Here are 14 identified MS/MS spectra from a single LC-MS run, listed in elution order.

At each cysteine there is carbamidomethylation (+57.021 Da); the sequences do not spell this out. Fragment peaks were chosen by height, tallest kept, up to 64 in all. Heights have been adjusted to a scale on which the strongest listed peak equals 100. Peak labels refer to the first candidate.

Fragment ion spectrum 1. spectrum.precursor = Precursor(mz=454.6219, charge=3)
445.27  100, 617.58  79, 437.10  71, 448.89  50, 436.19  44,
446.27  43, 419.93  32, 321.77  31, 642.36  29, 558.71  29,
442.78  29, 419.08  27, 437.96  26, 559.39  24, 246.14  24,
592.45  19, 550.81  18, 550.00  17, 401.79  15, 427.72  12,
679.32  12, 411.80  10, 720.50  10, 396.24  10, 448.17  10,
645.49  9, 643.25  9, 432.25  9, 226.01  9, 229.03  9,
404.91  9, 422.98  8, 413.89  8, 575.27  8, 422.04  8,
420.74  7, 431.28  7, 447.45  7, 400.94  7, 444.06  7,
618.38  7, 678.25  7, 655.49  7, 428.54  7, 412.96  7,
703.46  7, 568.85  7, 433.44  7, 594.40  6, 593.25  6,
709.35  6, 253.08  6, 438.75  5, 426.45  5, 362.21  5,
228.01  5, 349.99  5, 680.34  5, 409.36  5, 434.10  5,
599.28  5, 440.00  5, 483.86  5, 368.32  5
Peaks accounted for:
246.14	y2 +VK
446.27	y4 +AE
642.36	y6 +PV
321.77	y6^2
483.86	y9^2 +PVK
568.85	y11^2 +VA
617.58	y12^2 +P
226.01	b2 +KP
396.24	b4 +VA
592.45	b6 +PV
720.50	b7 +K
409.36	b8^2 +P
558.71	b11^2 +VAE
550.00	b11-18^2
448.89	precursor-18^3
447.45	y4 M+1
593.25	b6 M+1
643.25	y6 M+1
Rank 1: KPVAPVKPVAEVK 99%
PTMs: none | Matched intensity: 38% | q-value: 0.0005

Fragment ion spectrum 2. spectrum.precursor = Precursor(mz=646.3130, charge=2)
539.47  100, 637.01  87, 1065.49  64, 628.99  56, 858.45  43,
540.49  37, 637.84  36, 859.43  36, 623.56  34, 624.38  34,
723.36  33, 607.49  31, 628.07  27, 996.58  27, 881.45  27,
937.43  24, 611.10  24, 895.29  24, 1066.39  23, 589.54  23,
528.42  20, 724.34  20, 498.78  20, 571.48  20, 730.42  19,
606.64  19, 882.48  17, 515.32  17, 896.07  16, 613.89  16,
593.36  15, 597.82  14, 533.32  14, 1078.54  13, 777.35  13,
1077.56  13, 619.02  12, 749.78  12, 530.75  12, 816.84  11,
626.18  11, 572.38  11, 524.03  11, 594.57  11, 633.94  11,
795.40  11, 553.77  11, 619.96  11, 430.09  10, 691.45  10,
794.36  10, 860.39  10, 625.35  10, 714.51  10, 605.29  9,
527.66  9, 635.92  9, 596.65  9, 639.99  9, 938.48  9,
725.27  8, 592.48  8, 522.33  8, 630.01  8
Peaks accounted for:
777.35	y7
937.43	y8 +C
1065.49	y10 +GA
515.32	b5
637.01	precursor-18^2
938.48	y8 M+1
1066.39	y10 M+1
Rank 1: LLGACEGDSLEK 90%
PTMs: only the fixed ones | Matched intensity: 18% | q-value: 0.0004

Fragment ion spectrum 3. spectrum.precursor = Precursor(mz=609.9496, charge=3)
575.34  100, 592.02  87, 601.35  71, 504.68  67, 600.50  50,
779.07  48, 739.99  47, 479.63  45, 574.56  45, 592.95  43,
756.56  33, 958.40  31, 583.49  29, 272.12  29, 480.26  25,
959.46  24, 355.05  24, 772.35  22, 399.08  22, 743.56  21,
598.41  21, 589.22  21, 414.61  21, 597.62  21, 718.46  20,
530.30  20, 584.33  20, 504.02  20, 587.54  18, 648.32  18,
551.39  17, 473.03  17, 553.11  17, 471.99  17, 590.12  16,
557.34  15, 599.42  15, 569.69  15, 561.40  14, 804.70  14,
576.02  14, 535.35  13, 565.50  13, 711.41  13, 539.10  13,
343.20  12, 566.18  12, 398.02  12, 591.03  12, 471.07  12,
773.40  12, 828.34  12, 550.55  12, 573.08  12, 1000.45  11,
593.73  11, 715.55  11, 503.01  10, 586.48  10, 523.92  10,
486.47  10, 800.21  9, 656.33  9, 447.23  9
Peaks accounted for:
272.12	y2 +PR
343.20	y3 +A
828.34	y8
587.54	y11^2 +DDD
1000.45	b10
743.56	b15^2
779.07	b16^2 +A
Rank 1: QAASLLADDDPSDDAAPR 90%
PTMs: none | Matched intensity: 10% | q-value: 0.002

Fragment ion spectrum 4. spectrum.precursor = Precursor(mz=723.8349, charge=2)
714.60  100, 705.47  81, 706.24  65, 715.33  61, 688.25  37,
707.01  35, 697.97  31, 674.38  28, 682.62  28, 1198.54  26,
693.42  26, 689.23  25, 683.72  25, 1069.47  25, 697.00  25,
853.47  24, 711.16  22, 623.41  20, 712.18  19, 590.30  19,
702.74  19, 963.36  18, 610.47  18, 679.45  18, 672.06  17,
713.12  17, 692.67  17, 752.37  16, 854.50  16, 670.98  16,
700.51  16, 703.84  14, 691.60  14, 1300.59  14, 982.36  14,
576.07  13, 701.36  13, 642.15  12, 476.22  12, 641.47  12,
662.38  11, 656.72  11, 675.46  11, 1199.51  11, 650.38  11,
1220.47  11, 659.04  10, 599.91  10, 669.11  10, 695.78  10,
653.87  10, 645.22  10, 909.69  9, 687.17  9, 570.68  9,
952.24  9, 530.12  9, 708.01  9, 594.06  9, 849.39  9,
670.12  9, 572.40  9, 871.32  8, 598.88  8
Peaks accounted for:
476.22	y4
623.41	y5 +F
752.37	y6 +E
853.47	y7 +T
982.36	y8 +E
1069.47	y9 +S
1198.54	y10 +E
599.91	y10^2
650.38	y11^2 +T
594.06	b5
1300.59	b11
714.60	precursor-18^2
854.50	y7 M+1
1199.51	y10 M+1
Rank 1: FTESETEFSELK 99%
PTMs: none | Matched intensity: 24% | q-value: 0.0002

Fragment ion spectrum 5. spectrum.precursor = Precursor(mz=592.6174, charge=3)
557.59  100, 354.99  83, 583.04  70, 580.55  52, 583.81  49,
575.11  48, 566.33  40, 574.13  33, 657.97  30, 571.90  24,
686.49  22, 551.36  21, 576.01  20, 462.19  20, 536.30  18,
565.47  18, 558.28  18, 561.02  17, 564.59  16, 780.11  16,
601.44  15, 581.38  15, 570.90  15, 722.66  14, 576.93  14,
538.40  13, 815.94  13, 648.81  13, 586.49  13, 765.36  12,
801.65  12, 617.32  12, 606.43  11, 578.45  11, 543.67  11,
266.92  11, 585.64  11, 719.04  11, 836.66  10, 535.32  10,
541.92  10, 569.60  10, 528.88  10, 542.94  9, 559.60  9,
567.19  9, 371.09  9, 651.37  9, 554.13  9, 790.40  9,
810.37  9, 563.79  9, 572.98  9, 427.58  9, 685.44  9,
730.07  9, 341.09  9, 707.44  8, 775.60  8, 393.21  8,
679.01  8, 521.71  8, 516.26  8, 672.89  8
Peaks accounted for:
462.19	y6
575.11	y7 +L
606.43	y13^2
601.44	b12^2
657.97	b13^2 +L
686.49	b14^2 +G
730.07	b15^2 +S
576.01	y7 M+1
Rank 1: HAADGLGMVDYALGSGGGK 90%
PTMs: none | Matched intensity: 15% | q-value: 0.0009

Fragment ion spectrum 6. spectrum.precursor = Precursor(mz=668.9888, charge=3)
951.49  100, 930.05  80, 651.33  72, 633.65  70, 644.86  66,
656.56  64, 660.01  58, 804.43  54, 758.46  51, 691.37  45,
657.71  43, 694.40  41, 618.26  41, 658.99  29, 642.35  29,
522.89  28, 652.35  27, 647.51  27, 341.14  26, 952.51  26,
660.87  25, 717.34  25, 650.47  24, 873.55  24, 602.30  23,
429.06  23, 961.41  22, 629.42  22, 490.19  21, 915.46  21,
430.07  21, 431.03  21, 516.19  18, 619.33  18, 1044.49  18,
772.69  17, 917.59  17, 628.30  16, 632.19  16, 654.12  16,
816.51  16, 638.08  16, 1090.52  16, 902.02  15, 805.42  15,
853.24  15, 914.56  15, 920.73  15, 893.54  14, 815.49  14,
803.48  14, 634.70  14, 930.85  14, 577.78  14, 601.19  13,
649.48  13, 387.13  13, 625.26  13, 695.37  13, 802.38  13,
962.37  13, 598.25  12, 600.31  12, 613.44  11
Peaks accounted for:
490.19	y4
618.26	y5 +Q
717.34	y6 +V
961.41	y8 +DE
1090.52	y9 +E
602.30	y10^2 +L
802.38	b7
915.46	b8 +L
1044.49	b9 +E
522.89	b9^2
644.86	b11^2 +DE
694.40	b12^2 +V
758.46	b13^2 +Q
873.55	b15^2 +DD
930.05	b16^2 +L
600.31	y5-18
619.33	y5 M+1
962.37	y8 M+1
Rank 1: RGMSQLELEDEVQDDLK 99%
PTMs: none | Matched intensity: 31% | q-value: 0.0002

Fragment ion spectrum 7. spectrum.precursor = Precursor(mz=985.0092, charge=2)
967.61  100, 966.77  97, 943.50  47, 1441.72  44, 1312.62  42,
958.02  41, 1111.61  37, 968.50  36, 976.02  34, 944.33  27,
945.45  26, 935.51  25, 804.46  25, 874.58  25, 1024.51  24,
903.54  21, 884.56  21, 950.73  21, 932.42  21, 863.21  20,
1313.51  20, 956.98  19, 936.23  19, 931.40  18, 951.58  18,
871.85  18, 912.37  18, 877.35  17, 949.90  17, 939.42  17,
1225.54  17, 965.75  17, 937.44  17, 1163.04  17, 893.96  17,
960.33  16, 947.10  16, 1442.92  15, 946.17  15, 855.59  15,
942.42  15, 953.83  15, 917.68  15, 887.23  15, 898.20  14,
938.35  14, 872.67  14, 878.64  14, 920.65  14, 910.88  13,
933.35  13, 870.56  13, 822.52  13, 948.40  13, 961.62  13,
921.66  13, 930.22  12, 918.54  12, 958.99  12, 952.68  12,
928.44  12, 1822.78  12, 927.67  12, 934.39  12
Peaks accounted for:
804.46	y7
967.61	y8 +Y
1024.51	y9 +G
1111.61	y10 +S
1225.54	y11 +N
1312.62	y12 +S
1441.72	y13 +E
1822.78	b17
928.44	b9-17 or y17^2
976.02	precursor-18^2
968.50	y8 M+1
1313.51	y12 M+1
1442.92	y13 M+1
Rank 1: LISTLESNSGYNTDTLLK 99%
PTMs: none | Matched intensity: 30% | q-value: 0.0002

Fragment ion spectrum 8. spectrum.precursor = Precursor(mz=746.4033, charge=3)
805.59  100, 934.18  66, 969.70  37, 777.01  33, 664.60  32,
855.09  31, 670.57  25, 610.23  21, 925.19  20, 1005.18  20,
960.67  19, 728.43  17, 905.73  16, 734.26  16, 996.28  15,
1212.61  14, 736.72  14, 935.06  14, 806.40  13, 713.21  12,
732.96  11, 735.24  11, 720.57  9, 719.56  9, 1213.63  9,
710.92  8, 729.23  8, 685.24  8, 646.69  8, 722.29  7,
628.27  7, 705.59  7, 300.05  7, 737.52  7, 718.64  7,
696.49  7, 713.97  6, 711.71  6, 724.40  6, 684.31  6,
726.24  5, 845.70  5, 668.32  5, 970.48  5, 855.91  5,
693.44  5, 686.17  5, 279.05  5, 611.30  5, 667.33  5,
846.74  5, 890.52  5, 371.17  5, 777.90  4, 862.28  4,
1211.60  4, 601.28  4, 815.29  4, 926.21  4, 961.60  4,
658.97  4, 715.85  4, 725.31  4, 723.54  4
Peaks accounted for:
720.57	y6
713.21	y13^2
777.01	y15^2 +GA
805.59	y16^2 +G
855.09	y17^2 +V
905.73	y18^2 +T
934.18	y19^2 +G
969.70	y20^2 +A
1005.18	y21^2 +A
670.57	y21^3
300.05	b3 +DLA
371.17	b4 +A
628.27	b7 +GTV
685.24	b8 +G
925.19	y19-18^2
960.67	y20-18^2
664.60	y21-18^3
610.23	b7-18
667.33	b8-18
724.40	b9-18
611.30	b7-18 M+1
Rank 1: DLAAGTVGGAAQLVVGHPFDTIK 90%
PTMs: none | Matched intensity: 60% | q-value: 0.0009

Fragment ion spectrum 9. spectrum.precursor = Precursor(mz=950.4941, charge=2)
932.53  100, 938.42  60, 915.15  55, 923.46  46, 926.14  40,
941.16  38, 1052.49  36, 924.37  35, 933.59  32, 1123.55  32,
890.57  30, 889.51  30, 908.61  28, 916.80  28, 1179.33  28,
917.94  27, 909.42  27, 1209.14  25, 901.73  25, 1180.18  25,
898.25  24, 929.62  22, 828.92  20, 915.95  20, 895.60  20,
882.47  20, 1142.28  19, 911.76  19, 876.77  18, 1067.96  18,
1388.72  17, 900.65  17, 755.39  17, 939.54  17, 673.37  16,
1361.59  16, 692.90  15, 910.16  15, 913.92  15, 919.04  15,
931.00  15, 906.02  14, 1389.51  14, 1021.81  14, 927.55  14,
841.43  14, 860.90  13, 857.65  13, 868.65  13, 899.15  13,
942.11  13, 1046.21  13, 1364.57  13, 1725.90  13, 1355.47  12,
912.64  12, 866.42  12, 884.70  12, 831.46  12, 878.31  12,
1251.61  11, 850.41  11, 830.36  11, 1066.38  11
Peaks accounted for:
673.37	y6
889.51	y8 +SE
1052.49	y9 +Y
1123.55	y10 +A
1251.61	y11 +Q
1364.57	y12 +L
850.41	y15^2 +YTA
1355.47	b12
1725.90	b16
830.36	b8-18
831.46	b8-17
941.16	precursor-18^2
Rank 1: SLYTALQAYSEQGSLLR 99%
PTMs: none | Matched intensity: 17% | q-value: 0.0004

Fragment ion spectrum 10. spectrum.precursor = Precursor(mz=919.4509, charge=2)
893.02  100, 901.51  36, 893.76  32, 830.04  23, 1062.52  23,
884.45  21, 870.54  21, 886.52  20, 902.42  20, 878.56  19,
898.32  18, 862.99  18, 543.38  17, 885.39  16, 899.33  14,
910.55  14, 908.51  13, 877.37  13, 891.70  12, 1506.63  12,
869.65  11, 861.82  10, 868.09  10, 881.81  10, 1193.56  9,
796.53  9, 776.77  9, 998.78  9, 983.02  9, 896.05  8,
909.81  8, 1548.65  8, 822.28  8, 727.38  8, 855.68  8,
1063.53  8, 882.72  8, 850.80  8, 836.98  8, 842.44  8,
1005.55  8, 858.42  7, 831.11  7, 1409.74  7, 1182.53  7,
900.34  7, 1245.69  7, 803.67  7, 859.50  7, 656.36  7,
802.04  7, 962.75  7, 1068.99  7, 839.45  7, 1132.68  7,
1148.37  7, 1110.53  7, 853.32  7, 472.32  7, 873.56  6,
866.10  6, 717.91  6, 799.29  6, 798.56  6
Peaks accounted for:
472.32	y4
543.38	y5 +A
656.36	y6 +L
727.38	y7 +A
842.44	y8 +D
1005.55	y9 +Y
1062.52	y10 +G
1193.56	y11 +M
1409.74	y13 +SE
798.56	y15^2 +SV
862.99	y16^2 +E
1182.53	b11
1548.65	b15-18
910.55	precursor-18^2
1063.53	y10 M+1
Rank 1: LESVSEMGYDALASIPR 90%
PTMs: none | Matched intensity: 19% | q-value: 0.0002

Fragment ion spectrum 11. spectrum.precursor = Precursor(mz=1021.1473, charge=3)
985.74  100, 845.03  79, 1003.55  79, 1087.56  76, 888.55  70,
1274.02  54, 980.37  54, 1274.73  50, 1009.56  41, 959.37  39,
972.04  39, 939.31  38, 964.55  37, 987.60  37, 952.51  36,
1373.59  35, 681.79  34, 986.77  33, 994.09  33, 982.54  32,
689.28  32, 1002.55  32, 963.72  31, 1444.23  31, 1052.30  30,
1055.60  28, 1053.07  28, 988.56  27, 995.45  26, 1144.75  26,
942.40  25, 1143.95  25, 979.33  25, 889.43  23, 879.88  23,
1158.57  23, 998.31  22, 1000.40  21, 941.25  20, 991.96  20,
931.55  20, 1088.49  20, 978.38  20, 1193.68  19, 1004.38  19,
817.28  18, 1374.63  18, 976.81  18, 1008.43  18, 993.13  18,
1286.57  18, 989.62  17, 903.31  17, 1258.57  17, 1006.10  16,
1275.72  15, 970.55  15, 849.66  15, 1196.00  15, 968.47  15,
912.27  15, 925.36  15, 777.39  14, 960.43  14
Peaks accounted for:
689.28	y7
817.28	y8 +Q
964.55	y9 +F
681.79	y12^2 +PDW
845.03	y15^2 +PDN
888.55	y16^2 +S
952.51	y17^2 +Q
1052.30	y19^2 +AQ
1087.56	y20^2 +A
1143.95	y21^2 +L
1193.68	y22^2 +V
959.37	b9
1158.57	b11 +AQ
1286.57	b12 +Q
1373.59	b13 +S
1444.23	b27^2
942.40	b9-17
1258.57	a12 or y23^2
960.43	b9 M+1
1374.63	b13 M+1
Rank 1: NEGFVEVLAAQQSPDNPDWFQGTADAVR 90%
PTMs: none | Matched intensity: 35% | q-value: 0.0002

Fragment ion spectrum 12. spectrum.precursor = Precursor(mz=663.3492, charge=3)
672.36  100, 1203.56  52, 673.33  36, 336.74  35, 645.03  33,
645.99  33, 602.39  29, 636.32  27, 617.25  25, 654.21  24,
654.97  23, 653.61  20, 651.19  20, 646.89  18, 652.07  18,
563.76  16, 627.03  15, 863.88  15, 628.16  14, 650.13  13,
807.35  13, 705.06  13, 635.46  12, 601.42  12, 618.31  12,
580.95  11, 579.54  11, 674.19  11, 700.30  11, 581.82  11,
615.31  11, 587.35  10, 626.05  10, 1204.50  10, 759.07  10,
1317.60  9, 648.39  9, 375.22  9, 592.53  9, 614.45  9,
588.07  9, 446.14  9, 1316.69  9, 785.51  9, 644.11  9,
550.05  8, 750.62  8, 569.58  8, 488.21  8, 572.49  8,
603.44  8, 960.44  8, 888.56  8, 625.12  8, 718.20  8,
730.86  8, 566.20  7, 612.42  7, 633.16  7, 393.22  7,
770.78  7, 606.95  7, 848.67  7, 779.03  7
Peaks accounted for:
446.14	y4
672.36	y6 +PE
336.74	y6^2
785.51	y7 +L
393.22	y7^2
579.54	y10^2 +ENE
636.32	y11^2 +L
807.35	y14^2 +LET
863.88	y15^2 +L
375.22	b3 +NFL
488.21	b4 +L
617.25	b5 +E
718.20	b6 +T
960.44	b8 +LE
1203.56	b10 +NE
602.39	b10^2
1316.69	b11 +L
700.30	b6-18
618.31	b5 M+1
673.33	y6 M+1
1204.50	b10 M+1
Rank 1: NFLLETLENELPEGTIR 99%
PTMs: none | Matched intensity: 46% | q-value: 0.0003

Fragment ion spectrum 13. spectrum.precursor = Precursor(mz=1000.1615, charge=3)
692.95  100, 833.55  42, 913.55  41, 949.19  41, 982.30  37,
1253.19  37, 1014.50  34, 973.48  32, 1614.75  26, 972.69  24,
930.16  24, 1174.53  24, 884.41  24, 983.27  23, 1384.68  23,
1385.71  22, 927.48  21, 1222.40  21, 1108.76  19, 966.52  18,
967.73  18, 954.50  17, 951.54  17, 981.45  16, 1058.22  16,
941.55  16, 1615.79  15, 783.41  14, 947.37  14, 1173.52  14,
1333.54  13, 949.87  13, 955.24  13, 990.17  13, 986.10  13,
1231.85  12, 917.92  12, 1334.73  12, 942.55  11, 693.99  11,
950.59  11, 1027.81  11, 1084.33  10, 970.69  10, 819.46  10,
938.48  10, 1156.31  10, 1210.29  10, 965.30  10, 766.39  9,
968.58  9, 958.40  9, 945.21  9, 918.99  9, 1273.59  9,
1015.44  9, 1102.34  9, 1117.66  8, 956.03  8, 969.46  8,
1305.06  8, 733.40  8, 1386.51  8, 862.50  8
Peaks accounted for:
733.40	y6
1014.50	y9 +PLA
1174.53	y10 +C
1384.68	y12 +PL
692.95	y12^2
833.55	y15^2 +PAL
913.55	y16^2 +C
949.19	y17^2 +A
1058.22	y19^2 +SM
1108.76	y20^2 +T
1222.40	y22^2 +NI
783.41	b7
884.41	b8 +T
1173.52	b11 +SMA
1333.54	b12 +C
1614.75	b15 +PAL
766.39	b7-17
954.50	b9-17
1015.44	y9 M+1
1334.73	b12 M+1
1385.71	y12 M+1
1615.79	b15 M+1
Rank 1: DVDLLNITSMACPALPLCPLAQTEAER 90%
PTMs: only the fixed ones | Matched intensity: 48% | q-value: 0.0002

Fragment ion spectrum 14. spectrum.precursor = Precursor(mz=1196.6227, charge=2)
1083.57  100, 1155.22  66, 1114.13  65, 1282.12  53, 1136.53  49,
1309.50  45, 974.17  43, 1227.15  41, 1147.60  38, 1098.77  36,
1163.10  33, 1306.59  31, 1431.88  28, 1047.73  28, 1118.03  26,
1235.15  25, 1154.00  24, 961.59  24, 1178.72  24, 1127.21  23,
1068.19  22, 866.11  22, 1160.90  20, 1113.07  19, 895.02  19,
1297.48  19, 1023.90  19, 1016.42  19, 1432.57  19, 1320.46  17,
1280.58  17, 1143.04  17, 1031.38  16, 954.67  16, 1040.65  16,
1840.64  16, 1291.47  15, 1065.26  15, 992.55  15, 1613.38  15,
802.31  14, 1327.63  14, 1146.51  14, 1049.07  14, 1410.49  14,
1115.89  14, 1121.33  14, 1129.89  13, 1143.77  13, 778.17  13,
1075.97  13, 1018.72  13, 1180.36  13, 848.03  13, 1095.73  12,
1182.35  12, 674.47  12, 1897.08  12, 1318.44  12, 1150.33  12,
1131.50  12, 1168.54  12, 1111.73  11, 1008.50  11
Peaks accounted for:
802.31	y7
1083.57	y10 +PLA
1297.48	y12 +DV
1410.49	y13 +L
778.17	y15^2 +GS
1309.50	b12
1280.58	y12-17
1291.47	b12-18
1182.35	y11 or a11
Rank 1: DVTDFLFGSLDVPLANLEASLR 90%
PTMs: none | Matched intensity: 17% | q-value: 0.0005

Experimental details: Proteins were digested with trypsin. Fragmentation: CID. The fragment scans are low resolution (about ±0.5 m/z).